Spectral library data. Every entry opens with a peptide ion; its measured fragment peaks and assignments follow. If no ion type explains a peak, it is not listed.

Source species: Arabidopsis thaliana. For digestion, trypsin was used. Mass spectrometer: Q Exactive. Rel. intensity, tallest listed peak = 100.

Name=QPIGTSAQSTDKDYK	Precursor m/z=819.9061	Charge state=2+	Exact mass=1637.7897
m/z	int	ion
129.102	64	y1-H2O
130.086	15	y1-NH3
136.076	11	imm Y
147.113	36	y1
208.108	74	b2-H2O
209.092	31	b2-NH3
226.119	9	b2
310.176	100	y2
322.173	27	b3-NH3
339.201	11	b3
379.198	13	b4-NH3
425.203	35	y3
553.296	56	y4
656.314	42	b13-H2O^2
765.385	10	b8-H2O
769.370	18	y6
810.895	67	precursor-H2O^2
856.401	32	y7
967.430	22	y8-NH3
984.473	10	y8
1055.502	31	y9
1068.488	39	b11-H2O
1142.540	44	y10
1300.585	36	y12
1311.627	16	b13-H2O
1312.600	12	b13-NH3
1413.690	26	y13
Probability correct: 0.99